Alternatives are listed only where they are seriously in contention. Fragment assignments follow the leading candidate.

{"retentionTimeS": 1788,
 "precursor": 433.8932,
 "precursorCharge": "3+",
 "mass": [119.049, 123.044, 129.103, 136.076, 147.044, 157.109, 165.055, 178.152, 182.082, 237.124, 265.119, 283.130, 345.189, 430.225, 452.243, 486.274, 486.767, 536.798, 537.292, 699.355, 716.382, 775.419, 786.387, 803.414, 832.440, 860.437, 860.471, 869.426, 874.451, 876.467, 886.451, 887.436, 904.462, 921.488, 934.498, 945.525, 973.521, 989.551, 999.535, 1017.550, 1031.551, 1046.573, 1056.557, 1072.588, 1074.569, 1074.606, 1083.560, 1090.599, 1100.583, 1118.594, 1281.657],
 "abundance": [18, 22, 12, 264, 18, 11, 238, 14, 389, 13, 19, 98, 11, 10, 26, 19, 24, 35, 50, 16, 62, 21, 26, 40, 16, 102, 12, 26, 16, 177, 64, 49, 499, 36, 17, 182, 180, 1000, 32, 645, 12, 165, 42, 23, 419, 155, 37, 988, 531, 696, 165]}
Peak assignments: y1 (182.082) | y2 (283.130) | b3 (345.189) | b6 (716.382) | b7 (803.414) | b8 (904.462) | b9 (1017.550) | b10 (1118.594) | y2-H2O (265.119) | b6-NH3 (699.355) | b7-NH3 (786.387) | b8-H2O (886.451) | b8-NH3 (887.436) | b9-H2O (999.535) | b10-H2O (1100.583) | a7 (775.419) | a8 (876.467) | a9 (989.551) | a10 (1090.599) | immonium Y (136.076)
Proposed peptide: RTSSQRSTLTY (99%)
Chemical formula: C53H90N18O20 | Monoisotopic mass: 1298.6579 Da | Precursor mass error: -0.1 ppm | Share of listed intensity explained: 73% | Bond coverage: 6 of 10 | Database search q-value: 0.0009

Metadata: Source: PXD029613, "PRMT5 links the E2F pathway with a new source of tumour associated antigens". The sample under study is from Homo sapiens. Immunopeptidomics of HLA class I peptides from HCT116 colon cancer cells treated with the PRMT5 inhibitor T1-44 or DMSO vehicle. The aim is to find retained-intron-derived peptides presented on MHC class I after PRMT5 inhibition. Conditions of this sample: strain: HCT116; material: colon cancer cells. Enzyme: none (no digestion step). The instrument used was Orbitrap Fusion Lumos.